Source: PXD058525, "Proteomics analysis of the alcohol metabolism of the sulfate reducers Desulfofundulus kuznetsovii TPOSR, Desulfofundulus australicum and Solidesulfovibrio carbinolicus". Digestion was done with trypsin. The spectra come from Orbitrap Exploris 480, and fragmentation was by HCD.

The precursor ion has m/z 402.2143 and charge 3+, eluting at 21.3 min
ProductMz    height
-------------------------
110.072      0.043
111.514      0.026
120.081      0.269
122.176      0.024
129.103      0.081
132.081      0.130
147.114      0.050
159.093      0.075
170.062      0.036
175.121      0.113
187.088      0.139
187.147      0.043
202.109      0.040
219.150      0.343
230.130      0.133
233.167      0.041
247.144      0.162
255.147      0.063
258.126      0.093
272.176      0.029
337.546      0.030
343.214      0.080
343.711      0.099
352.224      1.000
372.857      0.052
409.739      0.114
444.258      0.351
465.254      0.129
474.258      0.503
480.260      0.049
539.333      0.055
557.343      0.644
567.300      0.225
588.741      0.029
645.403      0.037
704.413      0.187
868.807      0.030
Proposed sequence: AWEDPFKRR
Conf.: firm
Modified residues: none | Theoretical neutral mass: 1203.6149 Da | Precursor mass error: +5.1 ppm | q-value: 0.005 | Protein: ATP phosphoribosyltransferase (hisG, A0A4P6HH31) | Location: 196-204 | Observed mass: 1203.621 Da
Peaks accounted for:
175.121	y1
352.224	y5++
409.739	y6++
474.258	y7++
567.300	y8++
258.126	b2
343.711	y5-NH3++
465.254	y7-H2O++
230.130	a2
120.081	Imm-F
159.093	Imm-W